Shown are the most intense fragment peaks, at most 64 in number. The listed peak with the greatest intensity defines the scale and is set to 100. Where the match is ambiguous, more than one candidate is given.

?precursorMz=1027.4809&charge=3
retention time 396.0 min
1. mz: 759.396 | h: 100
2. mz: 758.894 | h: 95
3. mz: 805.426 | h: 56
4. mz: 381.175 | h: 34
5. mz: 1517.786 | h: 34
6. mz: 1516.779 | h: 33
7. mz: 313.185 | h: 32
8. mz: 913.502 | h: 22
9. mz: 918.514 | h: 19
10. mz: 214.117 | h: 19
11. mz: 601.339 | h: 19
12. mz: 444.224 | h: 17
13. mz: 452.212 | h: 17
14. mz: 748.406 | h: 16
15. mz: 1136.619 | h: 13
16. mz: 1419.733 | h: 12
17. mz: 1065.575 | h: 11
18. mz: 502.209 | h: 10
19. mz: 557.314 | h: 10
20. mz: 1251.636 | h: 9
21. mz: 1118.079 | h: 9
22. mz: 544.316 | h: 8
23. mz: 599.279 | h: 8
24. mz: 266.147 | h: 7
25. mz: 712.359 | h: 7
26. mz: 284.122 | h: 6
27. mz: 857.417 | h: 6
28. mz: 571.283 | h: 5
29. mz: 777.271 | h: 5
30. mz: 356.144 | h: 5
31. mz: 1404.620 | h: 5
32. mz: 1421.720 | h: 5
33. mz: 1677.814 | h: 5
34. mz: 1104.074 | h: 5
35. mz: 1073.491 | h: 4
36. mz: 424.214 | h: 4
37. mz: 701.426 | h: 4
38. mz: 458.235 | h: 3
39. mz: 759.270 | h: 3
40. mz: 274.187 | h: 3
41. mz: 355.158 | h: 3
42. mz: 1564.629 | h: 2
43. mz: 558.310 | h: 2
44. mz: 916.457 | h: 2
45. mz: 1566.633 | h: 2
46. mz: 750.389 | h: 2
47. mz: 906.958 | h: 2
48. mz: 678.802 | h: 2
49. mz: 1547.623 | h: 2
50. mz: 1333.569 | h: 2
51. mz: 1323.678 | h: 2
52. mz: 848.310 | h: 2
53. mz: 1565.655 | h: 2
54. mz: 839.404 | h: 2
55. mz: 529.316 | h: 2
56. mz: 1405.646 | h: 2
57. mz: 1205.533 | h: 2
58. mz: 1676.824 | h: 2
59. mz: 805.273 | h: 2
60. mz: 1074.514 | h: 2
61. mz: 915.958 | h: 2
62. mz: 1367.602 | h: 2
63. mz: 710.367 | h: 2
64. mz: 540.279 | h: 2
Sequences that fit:
* NVVMIGDGATDMEAC[Carbamidomethyl]PPADAFIGFGGNVVR (prob. 99%)
Theoretical neutral mass: 3079.4202 Da
Matched intensity: 83%
Backbone bonds with an ion: 19 of 29
Neutral mass: 3079.421 Da
Order not shown by the fragments: N1-V2, G6-A9, T10-D11, M12-E13, P17-A18, G26-V28, V29-R30
Peak annotations:
  214.117 b2+
  266.147 int. PPA
  274.187 y2+
  284.122 int. PAD
  313.185 b3+
  355.158 int. PADA
  381.175 int. PPAD
  444.224 b4+
  452.212 int. PPADA
  529.316 a5+
  540.279 b5-NH3+
  544.316 y5+
  557.314 b5+
  599.279 int. PPADAF
  601.339 y6+
  710.367 y14++
  748.406 y7+
  750.389 y15-NH3++
  758.894 y15++
  759.396 y15++ M+1
  805.426 y8+
  839.404 b9-H2O+
  857.417 b9+
  918.514 y9+
  1065.575 y10+
  1073.491 b11+
  1136.619 y11+
  1251.636 y12+
  1333.569 b13+
  1404.620 b14+
  1419.733 y14+
  1516.779 y15+
  1517.786 y15+ M+1
  1547.623 b15-NH3+
  1564.629 b15+
  1676.824 y16+

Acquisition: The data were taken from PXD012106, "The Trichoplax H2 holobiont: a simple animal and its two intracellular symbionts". Sample origin: Trichoplax sp. H2. For digestion, trypsin was used. The instrument was Q Exactive, and the fragmentation method was HCD.